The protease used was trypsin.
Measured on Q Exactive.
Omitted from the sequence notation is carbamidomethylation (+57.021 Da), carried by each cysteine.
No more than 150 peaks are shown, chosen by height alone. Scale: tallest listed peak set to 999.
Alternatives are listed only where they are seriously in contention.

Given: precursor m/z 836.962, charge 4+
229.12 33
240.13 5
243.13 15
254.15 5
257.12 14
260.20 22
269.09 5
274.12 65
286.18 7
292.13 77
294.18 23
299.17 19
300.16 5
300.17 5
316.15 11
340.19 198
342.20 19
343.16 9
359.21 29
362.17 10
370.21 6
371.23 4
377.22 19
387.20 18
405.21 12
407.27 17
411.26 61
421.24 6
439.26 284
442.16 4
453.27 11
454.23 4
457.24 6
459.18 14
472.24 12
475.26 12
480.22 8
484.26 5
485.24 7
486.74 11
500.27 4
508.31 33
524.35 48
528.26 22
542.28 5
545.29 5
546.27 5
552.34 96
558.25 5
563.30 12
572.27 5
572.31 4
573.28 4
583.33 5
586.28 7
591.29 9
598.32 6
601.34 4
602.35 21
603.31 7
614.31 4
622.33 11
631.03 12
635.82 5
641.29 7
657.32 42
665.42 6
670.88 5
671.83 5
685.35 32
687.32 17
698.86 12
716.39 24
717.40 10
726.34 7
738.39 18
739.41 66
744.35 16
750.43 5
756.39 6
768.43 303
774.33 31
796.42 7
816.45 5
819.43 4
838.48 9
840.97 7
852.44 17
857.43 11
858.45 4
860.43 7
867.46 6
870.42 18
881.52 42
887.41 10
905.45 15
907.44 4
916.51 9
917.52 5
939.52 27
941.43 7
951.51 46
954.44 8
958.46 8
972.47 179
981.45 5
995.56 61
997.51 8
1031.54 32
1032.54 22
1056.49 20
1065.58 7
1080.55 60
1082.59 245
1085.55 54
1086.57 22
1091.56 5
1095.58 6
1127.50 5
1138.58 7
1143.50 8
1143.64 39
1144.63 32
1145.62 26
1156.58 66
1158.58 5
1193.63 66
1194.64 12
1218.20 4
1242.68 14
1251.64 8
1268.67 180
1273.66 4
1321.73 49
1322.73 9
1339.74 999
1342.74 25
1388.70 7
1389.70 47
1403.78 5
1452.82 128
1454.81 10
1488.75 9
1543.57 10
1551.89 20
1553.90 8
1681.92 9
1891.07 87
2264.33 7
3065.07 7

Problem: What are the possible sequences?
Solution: VVSGENASLDIANALPLEVIPVGFTVHNVELK - confident

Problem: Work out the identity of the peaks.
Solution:
- 229.12: int LD
- 243.13: int LE
- 254.15: int PVG
- 257.12: int ANA
- 260.20: y2
- 286.18: b3
- 299.17: int IAN
- 300.16: int DIA
- 300.17: int IAN 13C
- 316.15: int SLD
- 340.19: int PLE
- 342.20: int LDI
- 343.16: int NVE
- 370.21: y6 2+
- 371.23: y3-H2O
- 405.21: int VGFT
- 439.26: int PLEV
- 453.27: int LPLE
- 454.23: b5-H2O
- 472.24: b5
- 480.22: int HNVE
- 552.34: int PLEVI
- 572.31: y10 2+
- 586.28: b6
- 601.34: int PVGFTV
- 602.35: y5
- 631.03: y17 3+
- 657.32: b7
- 726.34: b8-H2O
- 739.41: y6
- 744.35: b8
- 840.97: y15 2+
- 857.43: b9
- 939.52: y8
- 972.47: b10
- 1082.59: y31 3+
- 1085.55: b11
- 1138.58: b12-H2O
- 1156.58: b12
- 1242.68: y11
- 1321.73: y12-H2O
- 1322.73: y12-H2O 13C
- 1339.74: y12
- 1452.82: y13
- 1551.89: y14
- 1891.07: y17

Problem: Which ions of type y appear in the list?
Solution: y2, y5, y6, y8, y10, y11, y12, y13, y14, y15, y17 and y31.

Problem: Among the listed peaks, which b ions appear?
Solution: b3, b5, b6, b7, b8, b9, b10, b11 and b12.

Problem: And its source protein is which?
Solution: Large ribosomal subunit protein uL2 (rplB, A0A0B7GXP4, Treponema phagedenis), residues 116 to 147.